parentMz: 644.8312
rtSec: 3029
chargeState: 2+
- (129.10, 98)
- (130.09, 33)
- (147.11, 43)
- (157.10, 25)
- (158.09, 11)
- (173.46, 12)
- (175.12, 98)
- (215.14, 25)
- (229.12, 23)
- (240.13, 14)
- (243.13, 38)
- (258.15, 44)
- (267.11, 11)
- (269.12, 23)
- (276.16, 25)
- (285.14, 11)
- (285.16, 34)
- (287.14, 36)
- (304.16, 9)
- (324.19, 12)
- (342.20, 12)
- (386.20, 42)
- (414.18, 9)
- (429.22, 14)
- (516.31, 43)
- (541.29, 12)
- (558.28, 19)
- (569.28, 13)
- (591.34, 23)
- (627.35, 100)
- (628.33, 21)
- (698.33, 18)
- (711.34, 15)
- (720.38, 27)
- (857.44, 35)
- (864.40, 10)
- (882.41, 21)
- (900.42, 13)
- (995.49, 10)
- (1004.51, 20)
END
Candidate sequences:
- GVQFHETTIEK, 0.99
PTMs: none | Calculated mass: 1287.6459 Da | Mass error: +1.5 ppm | Share of listed intensity explained: 56% | Bonds covered: 8 of 10 | Protein: Ribosome biogenesis GTPase YqeH (yqeH, D5RCM8) | Residues: 279-289 | Protein's organism: Fusobacterium nucleatum
Marked peaks: a2 129.10; y1-NH3 130.09; y1 147.11; b2 157.10; int. TI 215.14; int. IE 243.13; y2-H2O 258.15; int. HE 267.11; y2 276.16; int. FH 285.14; b3 285.16; int. FHE 414.18; y7++ 429.22; a5 541.29; y9-NH3++ 558.28; b5 569.28; y5 591.34; b6 698.33; y6 720.38; y7 857.44; b8-H2O 882.41; b8 900.42; b9-H2O 995.49; y8 1004.51

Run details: Sample: Fusobacterium nucleatum subsp. nucleatum ATCC 23726. Sample conditions: strain: ATCC 23726; material: cells; genome: NZ_CP028109.1. Protease for the digest: trypsin. Instrument: Orbitrap Fusion, HCD.